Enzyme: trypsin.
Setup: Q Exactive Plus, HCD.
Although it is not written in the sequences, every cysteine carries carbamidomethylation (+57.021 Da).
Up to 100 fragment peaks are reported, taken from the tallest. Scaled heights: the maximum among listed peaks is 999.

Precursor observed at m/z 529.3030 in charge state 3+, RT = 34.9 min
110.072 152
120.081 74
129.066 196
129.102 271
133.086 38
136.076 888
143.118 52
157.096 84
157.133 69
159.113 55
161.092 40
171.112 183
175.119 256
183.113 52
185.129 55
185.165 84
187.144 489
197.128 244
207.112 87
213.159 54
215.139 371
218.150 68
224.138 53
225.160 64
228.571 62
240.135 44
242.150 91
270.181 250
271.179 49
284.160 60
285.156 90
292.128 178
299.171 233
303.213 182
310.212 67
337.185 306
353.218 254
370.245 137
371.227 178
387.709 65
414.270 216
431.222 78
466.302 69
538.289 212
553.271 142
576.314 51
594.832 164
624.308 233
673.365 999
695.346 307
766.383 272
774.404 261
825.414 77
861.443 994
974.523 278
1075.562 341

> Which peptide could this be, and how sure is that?
GAIGVITLSTPSGEKR (confident, 99%)

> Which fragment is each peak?
y1 at 175.12 | y2 at 303.21 | y5 at 576.31 | y6 at 673.37 | y6^2 at 337.19 | y7 at 774.40 | y7^2 at 387.71 | y8 at 861.44 | y8^2 at 431.22 | y9 at 974.52 | y10 at 1075.56 | y10^2 at 538.29 | y11^2 at 594.83 | b2 at 129.07 | b3 at 242.15 | b4 at 299.17 | b3-18 at 224.14 | int. GV-28 at 129.10 | int. IG-28 at 143.12 | int. GV at 157.10 | int. AI-28 at 157.13 | int. IG at 171.11 | int. AI at 185.13 | int. VI-28 at 185.17 | int. IT-28 at 187.14 | int. IT-18 at 197.13 | int. VI at 213.16 | int. IT at 215.14 | int. IGV at 270.18 | int. GVIT at 371.23

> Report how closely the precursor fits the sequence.
A theoretical m/z of 529.3018 puts the error at +2.3 ppm.

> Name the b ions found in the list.
b2, b3 and b4.

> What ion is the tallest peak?
Assignment for m/z 673.365: y6, i.e. the last 6 residues (PSGEKR), charge 1+.